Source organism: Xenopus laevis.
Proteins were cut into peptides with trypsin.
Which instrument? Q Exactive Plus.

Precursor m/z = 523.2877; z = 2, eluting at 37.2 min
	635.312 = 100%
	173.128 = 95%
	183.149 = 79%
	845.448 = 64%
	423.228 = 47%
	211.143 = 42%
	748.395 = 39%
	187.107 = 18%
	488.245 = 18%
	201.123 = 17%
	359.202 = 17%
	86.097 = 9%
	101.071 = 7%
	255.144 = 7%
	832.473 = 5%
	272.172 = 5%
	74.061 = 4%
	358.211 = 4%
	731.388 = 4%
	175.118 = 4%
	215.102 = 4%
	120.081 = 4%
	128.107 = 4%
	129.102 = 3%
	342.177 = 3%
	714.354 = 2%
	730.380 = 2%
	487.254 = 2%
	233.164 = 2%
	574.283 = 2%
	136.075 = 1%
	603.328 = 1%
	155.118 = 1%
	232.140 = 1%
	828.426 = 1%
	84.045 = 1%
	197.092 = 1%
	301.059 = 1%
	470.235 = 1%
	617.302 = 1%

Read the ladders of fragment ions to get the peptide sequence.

A precursor at m/z 523.2877 with charge 2+ means a neutral mass of 1044.561 Da.

Here is the y series, read from the C-terminus and starting from water plus a proton (19.018):
y1 175.118: +156.100 = R
y2 272.172: +97.054 = P
y3 359.202: +87.030 = S
y4 488.245: +129.043 = E
y5 635.312: +147.067 = F
y6 748.395: +113.083 = L/I
y7 845.448: +97.053 = P
Gap between the last y ion and the whole peptide (MH+): 200.12 = possibly L/I + S, or T + V

What the steps support is <gap 200.12>PLFESPR; they leave the rest open. I and L are not distinguished.

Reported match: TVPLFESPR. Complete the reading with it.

200.12 = TV (calculated 200.116)
Calculated mass 1044.560 Da; observed 1044.561 Da.

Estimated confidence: 0.99
Identified fragments:
ion	m/z
y1	175.118
y2	272.172
y3	359.202
y4	488.245
y5	635.312
y6	748.395
y7	845.448
y7 2+	423.228
b2	201.123
y2-NH3	255.144
y3-NH3	342.177
y4-H2O	470.235
y5-H2O	617.302
y6-H2O	730.380
y7-NH3	828.426
a1	74.061
a2	173.128
int PL-CO	183.149
int PL	211.143
int PLF	358.211
int PLFE	487.254
int PLFES	574.283
Imm-E-H2O	84.045
Imm-L/I	86.097
Imm-F	120.081